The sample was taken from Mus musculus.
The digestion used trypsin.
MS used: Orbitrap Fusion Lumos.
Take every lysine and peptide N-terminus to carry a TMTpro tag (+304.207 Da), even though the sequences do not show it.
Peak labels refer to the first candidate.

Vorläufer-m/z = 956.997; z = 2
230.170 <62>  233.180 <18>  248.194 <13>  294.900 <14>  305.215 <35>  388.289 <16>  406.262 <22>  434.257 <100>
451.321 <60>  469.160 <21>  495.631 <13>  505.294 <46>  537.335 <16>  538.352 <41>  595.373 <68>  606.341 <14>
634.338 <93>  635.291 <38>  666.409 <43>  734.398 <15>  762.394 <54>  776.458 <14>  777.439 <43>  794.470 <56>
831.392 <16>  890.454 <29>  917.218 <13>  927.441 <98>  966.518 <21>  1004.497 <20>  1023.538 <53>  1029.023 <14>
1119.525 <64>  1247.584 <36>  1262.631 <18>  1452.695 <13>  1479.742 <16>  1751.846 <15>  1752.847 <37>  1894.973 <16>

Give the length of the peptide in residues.
The peptide has 13 residues.

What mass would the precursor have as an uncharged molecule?
In daltons, 1911.979, from (m/z − 1.00728) × 2.

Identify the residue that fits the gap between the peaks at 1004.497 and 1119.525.
The separation is 115.028, consistent with aspartate (D) at residue mass 115.027.

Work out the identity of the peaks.
y1 (451.32); y2 (538.35); y3 (595.37); y4 (666.41); y5 (794.47); y7 (966.52); y8 (1023.54); y12 (1479.74); b1 (434.26); b2 (505.29); b3 (634.34); b4 (762.39); b5 (890.45); b7 (1004.50); b8 (1119.53); b9 (1247.58); y5-H2O (776.46); y5-NH3 (777.44); y10-NH3 (1262.63); a1 (406.26); a3 (606.34); a4 (734.40); intact tag (305.22)

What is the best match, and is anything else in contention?
EAEQQGGDQAGSK (prob. 0.99)